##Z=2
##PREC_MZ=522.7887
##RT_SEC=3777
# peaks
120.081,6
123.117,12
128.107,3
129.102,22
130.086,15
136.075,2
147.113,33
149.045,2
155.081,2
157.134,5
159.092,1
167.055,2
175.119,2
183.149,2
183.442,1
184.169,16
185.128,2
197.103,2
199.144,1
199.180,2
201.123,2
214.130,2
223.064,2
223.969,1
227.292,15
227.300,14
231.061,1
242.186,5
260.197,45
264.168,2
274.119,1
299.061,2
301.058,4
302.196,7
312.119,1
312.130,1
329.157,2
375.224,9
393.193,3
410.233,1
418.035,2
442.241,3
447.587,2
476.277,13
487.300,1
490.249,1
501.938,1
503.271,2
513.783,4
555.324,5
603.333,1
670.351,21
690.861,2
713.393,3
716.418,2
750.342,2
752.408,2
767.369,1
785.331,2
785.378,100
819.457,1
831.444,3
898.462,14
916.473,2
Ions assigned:
| m/z | ion |
|---|---|
| 147.113 | y1 |
| 260.197 | y2 |
| 375.224 | y3 |
| 490.249 | y4 |
| 603.333 | y5 |
| 716.418 | y6 |
| 831.444 | y7 |
| 214.130 | b2 |
| 329.157 | b3 |
| 442.241 | b4 |
| 555.324 | b5 |
| 670.351 | b6 |
| 785.378 | b7 |
| 393.193 | b7(2+) |
| 898.462 | b8 |
| 129.102 | y1-H2O |
| 130.086 | y1-NH3 |
| 242.186 | y2-H2O |
| 197.103 | b2-NH3 |
| 312.130 | b3-NH3 |
| 767.369 | b7-H2O |
| 513.783 | precursor-H2O(2+) |
| 231.061 | DD internal |
Suggested sequence: GRDLIDDLK (confidence 50%); alternatively GRDLLDDLK (confidence 50%)
Mass alone cannot separate the I and L versions.
Precursor neutral mass: 1043.563 Da

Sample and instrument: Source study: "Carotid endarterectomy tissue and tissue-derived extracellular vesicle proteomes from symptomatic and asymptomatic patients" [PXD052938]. The biological source of the sample is Homo sapiens. The protein sample was treated with trypsin for digestion. Instrument: Orbitrap Exploris 480, HCD.